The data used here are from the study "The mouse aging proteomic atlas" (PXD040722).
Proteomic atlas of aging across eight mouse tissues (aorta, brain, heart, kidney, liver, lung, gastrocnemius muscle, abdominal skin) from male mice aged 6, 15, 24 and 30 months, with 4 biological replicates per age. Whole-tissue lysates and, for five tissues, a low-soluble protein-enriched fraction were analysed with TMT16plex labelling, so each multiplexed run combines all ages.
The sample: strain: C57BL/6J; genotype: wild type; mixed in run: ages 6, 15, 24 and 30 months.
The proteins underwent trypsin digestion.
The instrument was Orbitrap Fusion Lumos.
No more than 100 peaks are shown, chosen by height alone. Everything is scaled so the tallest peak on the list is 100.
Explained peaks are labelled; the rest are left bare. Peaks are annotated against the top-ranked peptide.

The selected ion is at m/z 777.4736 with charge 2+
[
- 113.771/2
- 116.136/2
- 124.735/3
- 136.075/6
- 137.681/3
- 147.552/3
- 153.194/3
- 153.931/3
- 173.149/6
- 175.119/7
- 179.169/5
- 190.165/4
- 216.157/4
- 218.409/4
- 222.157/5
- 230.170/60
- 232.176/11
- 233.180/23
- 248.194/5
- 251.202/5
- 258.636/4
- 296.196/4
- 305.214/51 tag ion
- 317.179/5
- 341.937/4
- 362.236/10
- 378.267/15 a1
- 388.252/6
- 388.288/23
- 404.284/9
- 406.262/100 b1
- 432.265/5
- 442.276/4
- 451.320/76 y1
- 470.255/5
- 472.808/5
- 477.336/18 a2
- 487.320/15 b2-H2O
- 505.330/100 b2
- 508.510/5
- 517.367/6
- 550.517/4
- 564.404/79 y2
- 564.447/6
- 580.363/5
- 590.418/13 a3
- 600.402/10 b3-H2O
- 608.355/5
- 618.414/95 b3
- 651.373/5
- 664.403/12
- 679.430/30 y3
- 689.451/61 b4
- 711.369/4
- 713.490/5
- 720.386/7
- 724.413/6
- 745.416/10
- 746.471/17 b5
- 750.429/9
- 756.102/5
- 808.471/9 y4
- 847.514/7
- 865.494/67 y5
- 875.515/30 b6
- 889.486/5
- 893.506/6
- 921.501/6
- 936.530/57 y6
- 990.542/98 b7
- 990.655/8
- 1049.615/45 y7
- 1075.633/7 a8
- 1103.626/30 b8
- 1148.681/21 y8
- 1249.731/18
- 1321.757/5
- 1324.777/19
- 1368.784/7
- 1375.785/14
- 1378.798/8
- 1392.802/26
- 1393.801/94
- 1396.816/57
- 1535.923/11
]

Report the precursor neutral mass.
The calculation (m/z − 1.00728) × 2 returns 1552.933 Da.

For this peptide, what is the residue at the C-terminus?
It is lysine (K).

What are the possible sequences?
[+304.2071]-TVLAGEDLK[+304.2071], 99%

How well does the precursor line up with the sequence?
Theory gives m/z 777.4734; the error is then +0.3 ppm.

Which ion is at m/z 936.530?
At m/z 936.530 the ion is y6, which denotes the last 6 residues (AGEDLK), charge 1+.

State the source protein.
Titin (Ttn, A2ASS6), residues 23947 to 23955.